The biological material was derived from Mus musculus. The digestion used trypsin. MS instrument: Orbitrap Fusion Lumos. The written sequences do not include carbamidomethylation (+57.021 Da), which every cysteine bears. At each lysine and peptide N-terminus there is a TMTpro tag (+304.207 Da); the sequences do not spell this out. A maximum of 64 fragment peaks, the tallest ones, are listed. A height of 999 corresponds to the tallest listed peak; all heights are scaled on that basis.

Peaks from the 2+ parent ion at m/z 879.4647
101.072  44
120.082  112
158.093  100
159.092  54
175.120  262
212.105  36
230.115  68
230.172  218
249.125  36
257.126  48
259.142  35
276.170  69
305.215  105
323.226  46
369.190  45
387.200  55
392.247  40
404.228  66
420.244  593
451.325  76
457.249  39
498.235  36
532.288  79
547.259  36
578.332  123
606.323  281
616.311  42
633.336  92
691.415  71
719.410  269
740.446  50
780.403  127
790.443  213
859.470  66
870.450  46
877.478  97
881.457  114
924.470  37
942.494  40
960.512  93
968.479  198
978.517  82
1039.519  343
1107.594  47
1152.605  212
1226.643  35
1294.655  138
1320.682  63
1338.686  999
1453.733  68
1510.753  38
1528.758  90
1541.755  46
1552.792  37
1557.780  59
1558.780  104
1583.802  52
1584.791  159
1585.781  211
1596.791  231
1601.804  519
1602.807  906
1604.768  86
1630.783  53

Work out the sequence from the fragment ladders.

The neutral mass is 1756.915 Da for the 2+ precursor at m/z 879.4647.

The y series is read from the C-terminus and starts from water plus a proton (19.018):
y1 175.120: +156.102 = R
y2 276.170: +101.050 = T
y3 404.228: +128.058 = Q
y4 532.288: +128.060 = Q
y5 633.336: +101.048 = T
y6 780.403: +147.067 = F
y7 881.457: +101.054 = T
y8 968.479: +87.022 = S
y9 1039.519: +71.040 = A
y10 1152.605: +113.086 = L/I
y11 1338.686: +186.081 = W
From: last y ion; to: whole peptide (MH+); difference: 419.24 = D with the terminal +304.21

b series, N-terminal residue first, counted from a proton (1.007):
b1 420.244: +419.237 = D with the terminal +304.21
b2 606.323: +186.079 = W
b3 719.410: +113.087 = L/I
b4 790.443: +71.033 = A
b5 877.478: +87.035 = S
b6 978.517: +101.039 = T
b8 1226.643: +248.126 = a gap that could be F + T
b 1583.802: +357.159 = an unresolved gap
From: last b ion; to: whole peptide (MH+ - H2O); difference: 156.11 = R

The matching peptide is DWLASTFTQQTR; 1756.907 Da is its calculated mass. The steps do not tell L from I, so the letters chosen there are not shown by the ladders.

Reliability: 99%
Annotated peaks: 101.072: immonium Q; 120.082: immonium F; 158.093: y1-NH3+; 159.092: immonium W; 175.120: y1+; 212.105: internal TQ-H2O; 230.115: internal TQ; 249.125: internal TF; 257.126: internal QQ; 259.142: y2-NH3+; 276.170: y2+; 305.215: cleaved tag; 387.200: y3-NH3+; 392.247: a1+; 404.228: y3+; 420.244: b1+; 532.288: y4+; 578.332: a2+; 606.323: b2+; 616.311: y5-NH3+; 633.336: y5+; 691.415: a3+; 719.410: b3+; 780.403: y6+; 790.443: b4+; 859.470: b5-H2O+; 870.450: parent-H2O++; 877.478: b5+; 881.457: y7+; 960.512: b6-H2O+; 968.479: y8+; 978.517: b6+; 1039.519: y9+; 1107.594: b7-H2O+; 1152.605: y10+; 1226.643: b8+; 1320.682: y11-H2O+; 1338.686: y11+; 1583.802: b11+